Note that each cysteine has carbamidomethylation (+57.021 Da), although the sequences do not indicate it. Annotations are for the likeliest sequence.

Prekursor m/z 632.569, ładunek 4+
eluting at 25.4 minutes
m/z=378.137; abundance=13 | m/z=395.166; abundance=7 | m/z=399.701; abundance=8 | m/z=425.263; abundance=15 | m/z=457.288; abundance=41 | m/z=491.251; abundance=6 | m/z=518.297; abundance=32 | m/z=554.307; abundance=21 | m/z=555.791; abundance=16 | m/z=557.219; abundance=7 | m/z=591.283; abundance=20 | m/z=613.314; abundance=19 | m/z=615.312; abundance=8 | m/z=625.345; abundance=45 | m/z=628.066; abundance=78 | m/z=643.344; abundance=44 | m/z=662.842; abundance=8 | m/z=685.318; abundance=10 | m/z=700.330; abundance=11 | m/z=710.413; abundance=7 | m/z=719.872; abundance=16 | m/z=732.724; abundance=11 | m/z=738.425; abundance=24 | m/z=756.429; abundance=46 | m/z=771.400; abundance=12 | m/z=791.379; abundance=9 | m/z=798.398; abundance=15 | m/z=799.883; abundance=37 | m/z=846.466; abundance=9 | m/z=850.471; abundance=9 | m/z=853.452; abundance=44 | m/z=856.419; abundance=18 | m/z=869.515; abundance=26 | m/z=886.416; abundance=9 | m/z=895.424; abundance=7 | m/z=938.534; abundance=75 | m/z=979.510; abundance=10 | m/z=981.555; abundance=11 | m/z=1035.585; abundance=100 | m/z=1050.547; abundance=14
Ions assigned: 425.263 (y3); 554.307 (y4); 625.345 (y5); 738.425 (y6); 853.452 (y7); 981.555 (y8); 555.791 (y9^2+); 613.314 (y10^2+); 662.842 (y11^2+); 719.872 (y12^2+); 799.883 (y13^2+); 856.419 (y14^2+); 732.724 (y18^3+); 895.424 (b15^2+); 791.379 (y13-17^2+); 557.219 (b5-18); 685.318 (b6-18); 798.398 (b7-18); 399.701 (b7-18^2+); 700.330 (b12-18^2+); 886.416 (b15-18^2+); 628.066 (prec-18^4+)
Proposed peptides:
1. ESDKDKIICNVDEKDIAEHLR (confident)
Modified residues: only the fixed ones | Elemental formula: C105H175N31O39S | Monoisotopic mass: 2526.2384 Da | Share of listed intensity explained: 48% | Backbone bonds with an ion: 13 of 20 | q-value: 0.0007

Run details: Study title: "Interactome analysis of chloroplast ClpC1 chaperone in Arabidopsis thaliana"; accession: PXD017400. Organism(s): Arabidopsis thaliana. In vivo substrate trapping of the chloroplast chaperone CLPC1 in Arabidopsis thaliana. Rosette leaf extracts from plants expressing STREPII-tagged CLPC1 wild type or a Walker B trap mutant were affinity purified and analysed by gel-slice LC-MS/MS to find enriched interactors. Sample conditions: material: rosette leaf, StrepTactin affinity eluate. Proteins were subjected to digestion with trypsin. Acquisition instrument: Q Exactive.